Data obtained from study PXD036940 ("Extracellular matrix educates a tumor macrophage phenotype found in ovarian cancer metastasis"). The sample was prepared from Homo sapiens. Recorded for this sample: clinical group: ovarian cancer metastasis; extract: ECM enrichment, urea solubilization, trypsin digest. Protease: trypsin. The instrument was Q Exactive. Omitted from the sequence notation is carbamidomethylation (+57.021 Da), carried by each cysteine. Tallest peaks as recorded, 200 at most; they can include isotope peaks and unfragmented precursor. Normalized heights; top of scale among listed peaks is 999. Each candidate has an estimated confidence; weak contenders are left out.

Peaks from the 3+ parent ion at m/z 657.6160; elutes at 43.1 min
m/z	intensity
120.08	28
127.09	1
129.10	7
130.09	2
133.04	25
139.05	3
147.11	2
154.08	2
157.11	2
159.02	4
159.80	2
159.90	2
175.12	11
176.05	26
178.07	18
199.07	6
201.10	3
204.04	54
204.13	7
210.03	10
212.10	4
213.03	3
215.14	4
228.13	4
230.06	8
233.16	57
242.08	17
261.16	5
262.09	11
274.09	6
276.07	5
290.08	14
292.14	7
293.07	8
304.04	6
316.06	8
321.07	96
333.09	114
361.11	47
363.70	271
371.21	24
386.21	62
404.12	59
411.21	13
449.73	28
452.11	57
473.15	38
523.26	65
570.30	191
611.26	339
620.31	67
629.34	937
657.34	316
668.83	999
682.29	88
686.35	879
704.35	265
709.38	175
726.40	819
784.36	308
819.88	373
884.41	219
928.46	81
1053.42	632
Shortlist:
#1 [Carbamyl]-CEACAPGHFGDPSRPGGR (probable, 90%)
Chemical formula: C79H119N29O27S2
Share of listed intensity explained: 66%
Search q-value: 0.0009
Protein match: Laminin subunit beta-2 (LAMB2, P55268)
Taxon: Homo sapiens
Measured neutral mass: 1969.826 Da
Ions assigned: 120.08 [imm F] | 133.04 [imm C(cam)] | 157.11 [y1-H2O] | 175.12 [y1] | 176.05 [a1] | 204.04 [b1] | 212.10 [internal PGG] | 292.14 [internal PGH] | 333.09 [b2] | 363.70 [y7++] | 386.21 [y4] | 404.12 [b3] | 449.73 [y9++] | 523.26 [y10++] | 611.26 [internal PGHFGD] | 620.31 [y12++] | 629.34 [y6] | 668.83 [y13++] | 704.35 [y14++] | 709.38 [y7-NH3] | 726.40 [y7] | 784.36 [y15++] | 819.88 [y16++] | 884.41 [y17++]